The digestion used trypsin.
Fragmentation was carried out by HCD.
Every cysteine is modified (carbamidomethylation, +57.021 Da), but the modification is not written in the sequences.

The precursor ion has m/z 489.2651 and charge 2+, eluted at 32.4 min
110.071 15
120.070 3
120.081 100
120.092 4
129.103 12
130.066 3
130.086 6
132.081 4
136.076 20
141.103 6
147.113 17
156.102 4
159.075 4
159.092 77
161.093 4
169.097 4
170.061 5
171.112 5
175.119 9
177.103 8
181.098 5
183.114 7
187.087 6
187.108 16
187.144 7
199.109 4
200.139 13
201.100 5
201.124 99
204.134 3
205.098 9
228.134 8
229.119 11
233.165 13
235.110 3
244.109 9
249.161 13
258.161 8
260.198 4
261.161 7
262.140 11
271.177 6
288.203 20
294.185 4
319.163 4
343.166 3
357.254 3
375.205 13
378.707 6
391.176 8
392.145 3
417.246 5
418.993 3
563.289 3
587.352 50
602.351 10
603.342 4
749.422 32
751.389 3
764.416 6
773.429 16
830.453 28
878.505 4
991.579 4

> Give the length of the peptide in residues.
It has 8 residues.

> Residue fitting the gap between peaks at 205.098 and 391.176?
The residue matching the gap of 186.078 is tryptophan (W), residue mass 186.079.

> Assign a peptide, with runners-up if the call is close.
- FGWVAEIR: 0.99

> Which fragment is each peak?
{"immonium F": 120.08, "immonium W": 159.09, "int(VA)": 171.11, "y1": 175.12, "a2": 177.10, "b2-H2O": 187.09, "b2": 205.10, "int(GW)": 244.11, "y2-NH3": 271.18, "y2": 288.20, "y6-NH3++": 378.71, "b3": 391.18, "y3": 417.25, "y5": 587.35, "y6": 773.43, "y7": 830.45}

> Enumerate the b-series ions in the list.
b2 and b3.